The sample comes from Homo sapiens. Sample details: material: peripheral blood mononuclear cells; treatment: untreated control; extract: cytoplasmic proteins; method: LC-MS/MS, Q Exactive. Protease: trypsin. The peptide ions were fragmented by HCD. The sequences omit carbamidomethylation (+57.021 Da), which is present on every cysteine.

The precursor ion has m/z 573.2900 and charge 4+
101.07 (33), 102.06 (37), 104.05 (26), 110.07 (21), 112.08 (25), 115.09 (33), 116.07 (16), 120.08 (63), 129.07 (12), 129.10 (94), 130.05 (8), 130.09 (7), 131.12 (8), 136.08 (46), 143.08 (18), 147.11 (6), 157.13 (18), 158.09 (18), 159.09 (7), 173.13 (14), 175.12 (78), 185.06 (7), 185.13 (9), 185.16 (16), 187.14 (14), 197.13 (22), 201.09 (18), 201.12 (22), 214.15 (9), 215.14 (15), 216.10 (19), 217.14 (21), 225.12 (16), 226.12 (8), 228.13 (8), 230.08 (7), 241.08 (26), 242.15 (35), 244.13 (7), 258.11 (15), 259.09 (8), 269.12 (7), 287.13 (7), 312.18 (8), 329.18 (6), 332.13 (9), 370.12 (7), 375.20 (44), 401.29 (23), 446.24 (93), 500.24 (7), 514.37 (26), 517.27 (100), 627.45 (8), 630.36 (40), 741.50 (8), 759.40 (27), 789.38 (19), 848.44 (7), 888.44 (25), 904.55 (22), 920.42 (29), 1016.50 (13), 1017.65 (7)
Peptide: LKSMEAEMIQLQEELAAAER (confidence 0.98)
PTMs: none; Molecular formula: C96H164N26O34S2; Calculated mass: 2289.1345 Da; Mass error: -1.6 ppm; Matched intensity: 42%; Source protein: Myosin-9 (MYH9, P35579); Measured neutral mass: 2289.131 Da; Residues whose order the peaks leave open: L1-E7, I9-L11, A18-E19
Matched peaks:
101.07 33 imm Q
102.06 37 imm E
104.05 26 imm M
110.07 21 unassigned
112.08 25 unassigned
115.09 33 unassigned
116.07 16 unassigned
120.08 63 unassigned
129.07 12 unassigned
129.10 94 unassigned
130.05 8 unassigned
130.09 7 unassigned
131.12 8 unassigned
136.08 46 unassigned
143.08 18 unassigned
147.11 6 unassigned
157.13 18 unassigned
158.09 18 y1-17
159.09 7 unassigned
173.13 14 unassigned
175.12 78 y1
185.06 7 unassigned
185.13 9 unassigned
185.16 16 unassigned
187.14 14 unassigned
197.13 22 unassigned
201.09 18 unassigned
201.12 22 unassigned
214.15 9 unassigned
215.14 15 unassigned
216.10 19 unassigned
217.14 21 unassigned
225.12 16 unassigned
226.12 8 unassigned
228.13 8 unassigned
230.08 7 unassigned
241.08 26 unassigned
242.15 35 unassigned
244.13 7 unassigned
258.11 15 unassigned
259.09 8 unassigned
269.12 7 unassigned
287.13 7 y2-17
312.18 8 unassigned
329.18 6 unassigned
332.13 9 int MEA
370.12 7 unassigned
375.20 44 y3
401.29 23 unassigned
446.24 93 y4
500.24 7 unassigned
514.37 26 unassigned
517.27 100 y5
627.45 8 unassigned
630.36 40 y6
741.50 8 unassigned
759.40 27 y7
789.38 19 b7
848.44 7 unassigned
888.44 25 y8
904.55 22 unassigned
920.42 29 b8
1016.50 13 y9
1017.65 7 unassigned